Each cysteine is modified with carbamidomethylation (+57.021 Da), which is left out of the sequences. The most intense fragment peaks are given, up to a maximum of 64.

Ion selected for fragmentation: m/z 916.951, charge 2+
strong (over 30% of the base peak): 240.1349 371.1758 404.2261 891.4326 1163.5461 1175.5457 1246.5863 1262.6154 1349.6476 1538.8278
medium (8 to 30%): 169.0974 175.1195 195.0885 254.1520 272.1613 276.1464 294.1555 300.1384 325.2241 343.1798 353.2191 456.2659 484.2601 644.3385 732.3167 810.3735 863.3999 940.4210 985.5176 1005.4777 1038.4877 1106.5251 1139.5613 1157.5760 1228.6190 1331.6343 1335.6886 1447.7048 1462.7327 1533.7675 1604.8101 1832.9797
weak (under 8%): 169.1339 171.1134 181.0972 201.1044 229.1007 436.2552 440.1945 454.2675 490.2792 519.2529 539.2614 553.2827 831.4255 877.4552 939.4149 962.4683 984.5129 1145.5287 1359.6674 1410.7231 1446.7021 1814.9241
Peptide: MPAAISVGTNPQFDGTAR
Confidence: 0.99
Molecular formula: C78H125N23O26S
Share of listed intensity explained: 57%
Bonds covered: 12 of 17
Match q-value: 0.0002
Protein: Riboflavin biosynthesis protein (ribF, A0ABY3YY44)
Protein positions: 240-257
Order taken from the database: M1-P2, P11-F13, G15-A17
Matched peaks: 1349.6476: y13 | 1163.5461: y11 | 371.1758: b4 | 891.4326: y8 | 404.2261: y4 | 240.1349: int. PAA | 1262.6154: y12 | 1462.7327: y14 | 300.1384: b3 | 353.2191: int. PAAI | 456.2659: a5 | 1106.5251: y10 | 1533.7675: y15 | 484.2601: b5 | 343.1798: a4 | 272.1613: int. AIS | 1005.4777: y9 | 1604.8101: y16 | 175.1195: y1 | 254.1520: int. AIS-H2O | 1331.6343: y13-H2O | 169.0974: int. PA | 553.2827: b6-H2O | 1145.5287: y11-H2O | 229.1007: b2 | 201.1044: a2 | 519.2529: y5

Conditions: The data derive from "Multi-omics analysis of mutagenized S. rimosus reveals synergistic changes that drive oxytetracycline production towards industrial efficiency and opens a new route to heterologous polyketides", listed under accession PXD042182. The sample material stems from Streptomyces rimosus subsp. rimosus. Conditions of this sample: material: cells. Digestion was done with trypsin. Measurements were performed with Q Exactive HF as the instrument. The software merged each recognised isotope cluster into one peak at charge 1.